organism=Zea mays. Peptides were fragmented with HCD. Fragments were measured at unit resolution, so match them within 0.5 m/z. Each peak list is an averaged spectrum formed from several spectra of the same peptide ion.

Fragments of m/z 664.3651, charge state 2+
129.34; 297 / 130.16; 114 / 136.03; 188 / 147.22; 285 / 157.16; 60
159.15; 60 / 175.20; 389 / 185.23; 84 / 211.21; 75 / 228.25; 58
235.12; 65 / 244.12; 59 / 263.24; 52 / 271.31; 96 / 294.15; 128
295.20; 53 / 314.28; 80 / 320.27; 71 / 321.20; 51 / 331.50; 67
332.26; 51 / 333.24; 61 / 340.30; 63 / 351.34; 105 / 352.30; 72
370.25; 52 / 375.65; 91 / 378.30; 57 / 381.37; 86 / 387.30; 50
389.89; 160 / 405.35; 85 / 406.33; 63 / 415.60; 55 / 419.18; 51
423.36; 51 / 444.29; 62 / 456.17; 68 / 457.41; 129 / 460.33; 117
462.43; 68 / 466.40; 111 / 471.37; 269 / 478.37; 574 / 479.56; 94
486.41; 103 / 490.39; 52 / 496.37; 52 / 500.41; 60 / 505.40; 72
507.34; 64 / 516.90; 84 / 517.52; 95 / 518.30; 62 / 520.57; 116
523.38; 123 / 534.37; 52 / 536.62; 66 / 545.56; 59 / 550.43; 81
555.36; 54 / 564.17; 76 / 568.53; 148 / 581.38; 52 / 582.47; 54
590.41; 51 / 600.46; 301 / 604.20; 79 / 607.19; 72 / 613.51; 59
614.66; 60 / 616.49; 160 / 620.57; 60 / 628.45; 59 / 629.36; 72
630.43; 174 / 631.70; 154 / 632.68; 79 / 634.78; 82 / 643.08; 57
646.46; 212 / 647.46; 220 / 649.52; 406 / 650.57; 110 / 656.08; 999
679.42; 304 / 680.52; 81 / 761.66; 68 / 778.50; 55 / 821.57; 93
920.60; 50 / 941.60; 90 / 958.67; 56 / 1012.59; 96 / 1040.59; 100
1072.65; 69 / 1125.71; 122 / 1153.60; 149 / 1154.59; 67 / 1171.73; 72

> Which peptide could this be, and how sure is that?
RVNHGDVYVLR
Confidence in the match: 99%
Other possibilities: none close

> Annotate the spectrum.
175.20 → y1
387.30 → y3
550.43 → y4
649.52 → y5
821.57 → y7
958.67 → y8
1072.65 → y9
1171.73 → y10
507.34 → b4
679.42 → b6
778.50 → b7
389.89 → b7^2
941.60 → b8
1040.59 → b9
1153.60 → b10
157.16 → y1-H2O
271.31 → y2-NH3
490.39 → b4-NH3
129.34 → a1
228.25 → a2
1125.71 → a10
136.03 → immonium Y
650.57 → y5 iso1
680.52 → b6 iso1

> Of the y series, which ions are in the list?
y1, y3, y4, y5, y7, y8, y9 and y10.

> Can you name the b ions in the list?
b4, b6, b7, b8, b9 and b10.

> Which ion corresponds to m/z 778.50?
The ion b7 accounts for m/z 778.50: the first 7 residues (RVNHGDV), charge 1+.